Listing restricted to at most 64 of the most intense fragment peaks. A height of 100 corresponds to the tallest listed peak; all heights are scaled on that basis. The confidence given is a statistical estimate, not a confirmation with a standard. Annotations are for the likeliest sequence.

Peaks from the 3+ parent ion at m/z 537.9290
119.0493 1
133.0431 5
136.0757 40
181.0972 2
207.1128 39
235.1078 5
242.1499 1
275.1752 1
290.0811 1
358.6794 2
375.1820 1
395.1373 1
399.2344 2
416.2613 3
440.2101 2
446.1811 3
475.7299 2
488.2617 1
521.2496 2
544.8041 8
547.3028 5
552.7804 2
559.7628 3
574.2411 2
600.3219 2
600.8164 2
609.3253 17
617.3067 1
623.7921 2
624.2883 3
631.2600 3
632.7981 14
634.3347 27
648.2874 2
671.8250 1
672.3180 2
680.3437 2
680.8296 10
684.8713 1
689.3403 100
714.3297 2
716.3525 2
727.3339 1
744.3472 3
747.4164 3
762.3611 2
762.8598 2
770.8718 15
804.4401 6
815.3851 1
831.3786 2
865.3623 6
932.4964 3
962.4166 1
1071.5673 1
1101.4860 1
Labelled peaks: 689.3403 -> y11^2, 136.0757 -> Imm-Y, 207.1128 -> a2, 634.3347 -> y5, 609.3253 -> y10^2, 770.8718 -> y12^2, 680.8296 -> y11-17^2, 544.8041 -> y9^2, 865.3623 -> b7, 804.4401 -> y7, 235.1078 -> b2, 547.3028 -> y4, 133.0431 -> Imm-C(cam), 932.4964 -> y8, 747.4164 -> y6, 446.1811 -> int. C(cam)ER, 416.2613 -> y3, 600.8164 -> y10-17^2, 600.3219 -> y10-18^2, 762.8598 -> y12-17^2 isotope, 399.2344 -> y3-17, 762.3611 -> y12-17^2, 574.2411 -> int. C(cam)ERQ, 617.3067 -> y5-17, 395.1373 -> b3, 488.2617 -> int. LSMR, 242.1499 -> y2-18, 375.1820 -> int. SMR, 290.0811 -> int. C(cam)E, 1071.5673 -> y9-17
Sequences that fit: {"AYC(cam)ERQGLSMRQI": "confident, 99%"}
Mods: carbamidomethylation on C3 | Formula: C66H110N22O21S2 | Monoisotopic mass: 1610.7657 Da | Cleavages seen: 10 of 12 | Observed mass: 1610.765 Da | Stretches of unproven order: R11-I13

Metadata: Sample source (organism): Homo sapiens. Recorded for this sample: strain: U2OS; treatment: untreated; time: 0 h; extract: His10-SUMO-2 conjugate purification (denaturing). Fragmented using HCD.